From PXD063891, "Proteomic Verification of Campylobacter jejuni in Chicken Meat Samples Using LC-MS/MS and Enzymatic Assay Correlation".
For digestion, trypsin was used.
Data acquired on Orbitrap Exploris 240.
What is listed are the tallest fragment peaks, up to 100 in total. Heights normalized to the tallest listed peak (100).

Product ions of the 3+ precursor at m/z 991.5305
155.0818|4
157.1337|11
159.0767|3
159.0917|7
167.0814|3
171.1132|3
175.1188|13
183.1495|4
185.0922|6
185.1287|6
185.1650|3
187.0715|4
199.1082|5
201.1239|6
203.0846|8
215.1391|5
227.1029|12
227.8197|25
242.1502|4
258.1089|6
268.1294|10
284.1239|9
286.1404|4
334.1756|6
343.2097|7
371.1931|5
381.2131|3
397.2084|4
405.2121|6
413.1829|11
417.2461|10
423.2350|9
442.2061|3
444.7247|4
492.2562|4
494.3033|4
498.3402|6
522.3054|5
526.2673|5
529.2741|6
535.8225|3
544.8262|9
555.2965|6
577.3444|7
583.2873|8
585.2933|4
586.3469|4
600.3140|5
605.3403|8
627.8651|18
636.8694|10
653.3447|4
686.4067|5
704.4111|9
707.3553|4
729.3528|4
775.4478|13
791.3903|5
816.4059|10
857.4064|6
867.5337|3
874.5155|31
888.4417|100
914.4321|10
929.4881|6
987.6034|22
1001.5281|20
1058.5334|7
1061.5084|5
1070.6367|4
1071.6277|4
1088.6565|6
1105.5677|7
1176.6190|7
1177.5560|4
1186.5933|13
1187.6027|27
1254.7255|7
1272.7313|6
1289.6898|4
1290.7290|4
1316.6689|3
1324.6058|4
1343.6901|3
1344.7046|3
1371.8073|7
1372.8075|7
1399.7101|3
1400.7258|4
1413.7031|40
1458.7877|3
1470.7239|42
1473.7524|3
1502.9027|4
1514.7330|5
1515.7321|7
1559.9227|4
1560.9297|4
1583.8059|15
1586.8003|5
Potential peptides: {"GSPLHIVAVITTTVIGPEWLPSTADLER": "90%"}
Modified residues: none | Calculated monoisotopic mass: 2971.6019 Da | Mass error: -10.8 ppm | Intensity explained: 64% | Observed mass: 2971.570 Da | Residues the ladder does not order: G1-H5, T12-V14, P17-E18, S22-D25, L26-E27
Ion assignments: y1 = 175.1188, y3 = 417.2461, y7 = 791.3903, y8 = 888.4417, y8++ = 444.7247, y9 = 1001.5281, y10 = 1187.6027, y12 = 1413.7031, y12++ = 707.3553, y13 = 1470.7239, y14 = 1583.8059, b5 = 492.2562, b6 = 605.3403, b7 = 704.4111, b8 = 775.4478, b9 = 874.5155, b10 = 987.6034, b10++ = 494.3033, b11 = 1088.6565, b11++ = 544.8262, b15 = 1502.9027, b16 = 1559.9227, y5-H2O = 585.2933, b7-H2O = 686.4067, b11-H2O = 1070.6367, b11-H2O++ = 535.8225, b12-H2O++ = 586.3469, b13-H2O = 1272.7313, b13-H2O++ = 636.8694, b14-H2O = 1371.8073, a6 = 577.3444, internal-GP = 155.0818, internal-AD-CO = 159.0767, internal-SP-H2O = 167.0814, internal-VA = 171.1132, internal-SP = 185.0922, internal-AD = 187.0715, internal-PE-CO = 199.1082, internal-TV = 201.1239, internal-IT = 215.1391, internal-PE = 227.1029, internal-PST-H2O = 268.1294, internal-GPE = 284.1239, internal-PST = 286.1404, internal-IGPE = 397.2084, internal-PEW = 413.1829, internal-PEWL = 526.2673, immonium W = 159.0917, b14-H2O isotope = 1372.8075, b16 isotope = 1560.9297